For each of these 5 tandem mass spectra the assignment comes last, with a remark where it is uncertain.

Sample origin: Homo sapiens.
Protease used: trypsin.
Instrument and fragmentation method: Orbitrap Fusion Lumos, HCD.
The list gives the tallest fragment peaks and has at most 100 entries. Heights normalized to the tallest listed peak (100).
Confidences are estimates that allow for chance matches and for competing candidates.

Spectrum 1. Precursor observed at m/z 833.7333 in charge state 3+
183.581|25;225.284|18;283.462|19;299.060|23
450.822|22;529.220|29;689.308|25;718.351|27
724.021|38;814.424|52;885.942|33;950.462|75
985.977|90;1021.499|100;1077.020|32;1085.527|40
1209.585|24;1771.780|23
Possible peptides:
1. DDVQAAEAEANKKDEAPVADGVEK: 0.90
Modified residues: none
Matched intensity: 70%
From protein: Neuromodulin (GAP43, P17677)
Residues: 57-80
Order not fixed by the main ion series: D1-V3, A8-A16, P17-K24
Ions assigned:
y20²⁺	1021.499
y19²⁺	985.977
y18²⁺	950.462
y8	814.424
y21²⁺	1085.527
y21³⁺	724.021
y17²⁺	885.942
y21-NH3²⁺	1077.020
b5	529.220

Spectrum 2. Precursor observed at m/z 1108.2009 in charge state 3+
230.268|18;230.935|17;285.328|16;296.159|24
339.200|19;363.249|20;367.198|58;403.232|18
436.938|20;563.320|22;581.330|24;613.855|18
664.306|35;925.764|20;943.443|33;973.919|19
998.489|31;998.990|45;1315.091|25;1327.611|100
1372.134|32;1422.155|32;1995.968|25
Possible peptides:
1. [Gln->pyro-Glu]-QLAALTLEDEEEVKKEADPGETPSEAPSEAR: 0.60
Ions assigned:
y13	1327.611
b4	367.198
b18²⁺+i	998.990
y13²⁺	664.306
y9	943.443
y26²⁺	1422.155
b18²⁺	998.489
b18	1995.968
y24²⁺	1315.091
b6	581.330
b3	296.159
b6-H2O	563.320
a4	339.200

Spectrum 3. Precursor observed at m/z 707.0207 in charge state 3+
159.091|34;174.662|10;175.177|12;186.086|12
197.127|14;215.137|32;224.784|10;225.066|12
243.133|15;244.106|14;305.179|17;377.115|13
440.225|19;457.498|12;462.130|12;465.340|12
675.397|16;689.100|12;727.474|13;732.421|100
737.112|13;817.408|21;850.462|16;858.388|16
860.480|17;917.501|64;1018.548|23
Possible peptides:
1. EIGWTDVGGWTGQGGSILGTK: 0.90
Modified residues: none
Matched intensity: 68%
From protein: ATP-dependent 6-phosphofructokinase, platelet type (PFKP, Q01813)
Residues: 460-480
Order not fixed by the main ion series: E1-I2, G3-W4, T5-G8, G9-W10, G15-L18, G19-K21
Ions assigned:
y8	732.421
y10	917.501
imm(W)	159.091
a2	215.137
y11	1018.548
y17²⁺	817.408
y9	860.480
y3	305.179
b8	858.388
y7	675.397
b2	243.133
int GW	244.106
int GQ	186.086

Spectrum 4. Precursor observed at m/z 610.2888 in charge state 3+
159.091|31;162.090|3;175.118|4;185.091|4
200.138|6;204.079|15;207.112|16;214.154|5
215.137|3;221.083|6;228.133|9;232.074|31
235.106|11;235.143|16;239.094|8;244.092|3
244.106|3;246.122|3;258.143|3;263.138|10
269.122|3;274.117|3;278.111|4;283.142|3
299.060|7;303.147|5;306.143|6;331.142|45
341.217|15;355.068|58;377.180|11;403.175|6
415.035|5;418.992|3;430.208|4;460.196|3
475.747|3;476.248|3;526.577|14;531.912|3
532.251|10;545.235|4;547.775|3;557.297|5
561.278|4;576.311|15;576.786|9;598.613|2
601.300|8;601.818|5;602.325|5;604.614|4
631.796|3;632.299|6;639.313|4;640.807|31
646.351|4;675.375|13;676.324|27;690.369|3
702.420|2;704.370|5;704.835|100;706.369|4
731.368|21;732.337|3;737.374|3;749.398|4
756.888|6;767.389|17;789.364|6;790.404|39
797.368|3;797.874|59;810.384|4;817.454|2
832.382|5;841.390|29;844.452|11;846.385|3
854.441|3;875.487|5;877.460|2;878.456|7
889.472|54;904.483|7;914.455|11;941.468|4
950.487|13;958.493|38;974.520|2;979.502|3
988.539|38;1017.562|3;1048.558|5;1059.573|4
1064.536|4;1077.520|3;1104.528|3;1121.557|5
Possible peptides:
1. FSWGAEGQRPGFGYGGR: 0.99
Modified residues: none
Matched intensity: 33%
From protein: Myelin basic protein (MBP, P02686)
Residues: 248-264
Order not fixed by the main ion series: E6-G7, Q8-R9, P10-G16
Ions assigned:
y14²⁺	704.835
y15²⁺	797.874
imm(W)	159.091
y12²⁺	640.807
y16²⁺	841.390
y13²⁺	676.324
a2	207.112
b2	235.106
y15³⁺	532.251
y12-NH3²⁺	632.299
b3-H2O	403.175
y15-NH3²⁺	789.364
y16-H2O²⁺	832.382
y8	810.384
int GYG	278.111
y1	175.118
p-NH3³⁺	604.614
y10-NH3	1077.520
y10²⁺	547.775
y12-H2O²⁺	631.796
b4-H2O	460.196
Likely also present: C[Carbamidomethyl]AVVDVPFGGAK (2+, m/z 610.31): b2 232.074, b3 331.142, b4 430.208, b5 545.235, y6 576.311, y7 675.375, y8 790.404, y9 889.472, y10 988.539, y11 1059.573

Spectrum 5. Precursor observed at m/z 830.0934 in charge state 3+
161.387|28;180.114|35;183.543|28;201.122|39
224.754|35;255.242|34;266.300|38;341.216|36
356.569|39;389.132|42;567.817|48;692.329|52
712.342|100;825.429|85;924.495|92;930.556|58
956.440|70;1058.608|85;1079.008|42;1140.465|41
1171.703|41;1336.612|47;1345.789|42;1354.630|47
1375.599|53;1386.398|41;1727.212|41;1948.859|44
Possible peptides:
1. EKIDPLEVEEGDPIVLPC[Carbamidomethyl]NPPK: 0.60
Ions assigned:
y6	712.342
b8	924.495
b7	825.429
y10²⁺	567.817
b12-H2O	1336.612
b12	1354.630
y3	341.216